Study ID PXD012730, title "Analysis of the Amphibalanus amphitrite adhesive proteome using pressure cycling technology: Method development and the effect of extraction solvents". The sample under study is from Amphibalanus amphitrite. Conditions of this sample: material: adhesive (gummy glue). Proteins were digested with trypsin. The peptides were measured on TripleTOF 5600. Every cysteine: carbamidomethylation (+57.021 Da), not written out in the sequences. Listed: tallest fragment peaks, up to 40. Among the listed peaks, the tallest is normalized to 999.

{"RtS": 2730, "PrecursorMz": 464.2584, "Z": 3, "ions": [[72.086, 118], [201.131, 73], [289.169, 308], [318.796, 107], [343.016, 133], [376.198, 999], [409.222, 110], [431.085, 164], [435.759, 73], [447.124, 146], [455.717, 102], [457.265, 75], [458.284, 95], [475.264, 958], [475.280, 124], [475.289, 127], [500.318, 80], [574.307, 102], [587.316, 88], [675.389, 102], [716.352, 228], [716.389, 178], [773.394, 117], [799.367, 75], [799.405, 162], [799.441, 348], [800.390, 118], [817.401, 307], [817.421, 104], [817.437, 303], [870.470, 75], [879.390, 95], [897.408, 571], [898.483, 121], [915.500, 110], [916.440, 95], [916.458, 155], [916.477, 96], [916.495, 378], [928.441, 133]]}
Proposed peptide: RPVFSETVVSGGR, probability 99%
PTMs: none
Chemical formula: C60H99N19O19
Calculated mass: 1389.7365 Da
Mass error: +12.1 ppm
Explained intensity: 48%
Taxon: Amphibalanus amphitrite
Identified fragments:
mz,ion
376.198,y4
475.264,y5
916.495,b8
289.169,y3
716.389,b6
799.405,b7-H2O
898.483,b8-H2O
800.390,b7-NH3
409.222,b7 2+
817.421,b7
675.389,y7
587.316,b5
500.318,b4
457.265,y5-H2O